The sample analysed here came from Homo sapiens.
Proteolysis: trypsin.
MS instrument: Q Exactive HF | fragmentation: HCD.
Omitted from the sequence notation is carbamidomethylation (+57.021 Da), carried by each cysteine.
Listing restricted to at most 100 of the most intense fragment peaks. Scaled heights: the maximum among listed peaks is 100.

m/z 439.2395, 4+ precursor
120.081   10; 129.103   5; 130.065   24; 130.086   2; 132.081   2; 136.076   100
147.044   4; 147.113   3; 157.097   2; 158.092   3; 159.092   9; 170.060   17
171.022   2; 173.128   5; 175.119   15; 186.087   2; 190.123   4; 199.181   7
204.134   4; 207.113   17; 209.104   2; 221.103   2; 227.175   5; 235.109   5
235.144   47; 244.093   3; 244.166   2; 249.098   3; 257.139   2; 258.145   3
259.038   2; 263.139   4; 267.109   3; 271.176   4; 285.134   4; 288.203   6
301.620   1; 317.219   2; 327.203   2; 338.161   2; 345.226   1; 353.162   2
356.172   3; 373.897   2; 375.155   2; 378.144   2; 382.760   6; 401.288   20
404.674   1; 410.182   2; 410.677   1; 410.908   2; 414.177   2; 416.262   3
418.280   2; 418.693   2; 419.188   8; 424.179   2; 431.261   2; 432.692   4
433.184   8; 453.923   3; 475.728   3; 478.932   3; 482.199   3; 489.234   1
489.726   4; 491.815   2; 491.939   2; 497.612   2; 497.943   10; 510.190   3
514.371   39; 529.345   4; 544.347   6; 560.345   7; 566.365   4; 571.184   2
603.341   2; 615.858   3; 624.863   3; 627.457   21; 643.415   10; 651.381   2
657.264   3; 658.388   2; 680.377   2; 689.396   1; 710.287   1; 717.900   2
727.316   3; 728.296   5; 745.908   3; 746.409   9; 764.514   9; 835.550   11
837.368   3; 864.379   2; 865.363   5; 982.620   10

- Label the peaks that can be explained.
  y1 = 175.12 | y2 = 288.20 | y3 = 401.29 | y4 = 514.37 | y5 = 627.46 | y6 = 764.51 | y6 2+ = 382.76 | y7 = 835.55 | y7 2+ = 418.28 | y8 = 982.62 | y8 2+ = 491.82 | y9 2+ = 560.35 | y9 3+ = 373.90 | y10 2+ = 624.86 | y12 2+ = 717.90 | y12 3+ = 478.93 | y13 2+ = 746.41 | y13 3+ = 497.94 | b2 = 263.14 | y1-NH3 = 158.09 | y2-NH3 = 271.18 | y10-H2O 2+ = 615.86 | y11-H2O 2+ = 680.38 | a2 = 235.14 | internal VG-CO = 129.10 | internal VG = 157.10 | internal LL-CO = 199.18 | internal AH = 209.10 | internal LL = 227.18 | internal GGQ[+0.9840] = 244.09 | internal EH-H2O = 249.10 | internal HF-CO = 257.14 | internal EH = 267.11 | internal HF = 285.13 | internal HFA = 356.17 | internal EHF = 414.18 | F immonium = 120.08 | Y immonium = 136.08

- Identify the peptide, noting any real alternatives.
  1) YVGGQ[+0.9840]EHFAHLLILR (98%)

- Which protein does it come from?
  Alpha-1-acid glycoprotein 1 (ORM1, P02763), residues 109 to 123.

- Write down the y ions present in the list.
  y1, y2, y3, y4, y5, y6, y7, y8, y9, y10, y12 and y13.

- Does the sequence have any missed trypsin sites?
  It has none.

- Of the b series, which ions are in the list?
  b2.